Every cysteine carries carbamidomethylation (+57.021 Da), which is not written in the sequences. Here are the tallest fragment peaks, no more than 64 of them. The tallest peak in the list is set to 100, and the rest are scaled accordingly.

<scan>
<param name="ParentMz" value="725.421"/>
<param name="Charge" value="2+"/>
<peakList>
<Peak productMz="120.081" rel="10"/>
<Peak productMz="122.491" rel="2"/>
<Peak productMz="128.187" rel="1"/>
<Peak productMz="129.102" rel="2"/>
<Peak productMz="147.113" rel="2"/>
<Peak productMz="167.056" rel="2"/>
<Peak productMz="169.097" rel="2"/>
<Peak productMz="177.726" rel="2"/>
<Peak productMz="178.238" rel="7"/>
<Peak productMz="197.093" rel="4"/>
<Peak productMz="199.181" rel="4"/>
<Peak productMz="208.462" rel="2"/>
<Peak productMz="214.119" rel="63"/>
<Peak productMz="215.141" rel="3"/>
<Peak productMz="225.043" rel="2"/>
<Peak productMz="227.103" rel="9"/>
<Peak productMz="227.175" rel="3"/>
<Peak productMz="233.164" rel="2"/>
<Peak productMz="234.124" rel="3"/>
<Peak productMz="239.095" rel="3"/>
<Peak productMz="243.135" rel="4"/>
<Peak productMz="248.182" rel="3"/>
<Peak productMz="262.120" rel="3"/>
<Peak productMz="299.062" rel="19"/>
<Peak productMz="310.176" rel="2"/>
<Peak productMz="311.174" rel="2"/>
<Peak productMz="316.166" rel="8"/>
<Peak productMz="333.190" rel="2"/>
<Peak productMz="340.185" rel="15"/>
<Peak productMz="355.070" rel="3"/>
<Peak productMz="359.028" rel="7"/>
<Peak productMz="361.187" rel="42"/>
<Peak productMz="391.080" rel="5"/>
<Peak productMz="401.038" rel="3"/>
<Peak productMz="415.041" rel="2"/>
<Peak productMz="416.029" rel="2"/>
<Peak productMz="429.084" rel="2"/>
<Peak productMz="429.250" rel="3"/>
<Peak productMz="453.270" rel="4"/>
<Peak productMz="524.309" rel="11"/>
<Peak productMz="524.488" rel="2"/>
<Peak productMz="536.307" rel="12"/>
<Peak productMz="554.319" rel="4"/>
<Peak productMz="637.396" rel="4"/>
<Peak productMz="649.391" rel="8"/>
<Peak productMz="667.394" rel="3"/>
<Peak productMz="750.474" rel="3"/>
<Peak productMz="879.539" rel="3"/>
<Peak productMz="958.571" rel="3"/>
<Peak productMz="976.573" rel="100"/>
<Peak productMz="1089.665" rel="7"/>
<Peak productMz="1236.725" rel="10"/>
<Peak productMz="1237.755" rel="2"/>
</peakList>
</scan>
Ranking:
  VNFLPEIITLYK | firm, 99%
Mods: none; Elemental formula: C71H112N14O18; Calculated mass: 1448.8279 Da; Backbone bonds with an ion: 8 of 11; Stretches of unproven order: V1-N2, P5-E6, T9-L10
Peaks accounted for: 147.113 y1, 310.176 y2, 524.309 y4, 637.396 y5, 750.474 y6, 976.573 y8, 1089.665 y9, 1236.725 y10, 214.119 b2, 361.187 b3, 129.102 y1-H2O, 197.093 b2-NH3, 333.190 a3, 199.181 int. II-CO, 215.141 int. IT, 227.103 int. PE, 227.175 int. II, 234.124 int. NF-CO, 243.135 int. EI, 262.120 int. NF, 340.185 int. LPE, 453.270 int. LPEI, 554.319 int. PEIIT, 120.081 imm. F

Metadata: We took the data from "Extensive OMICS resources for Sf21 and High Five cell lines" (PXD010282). Species in the dataset: Spodoptera frugiperda and Trichoplusia ni. Digestion of the proteins employed trypsin. Fragment m/z values are singly charged equivalents where a charge could be assigned, and as recorded otherwise.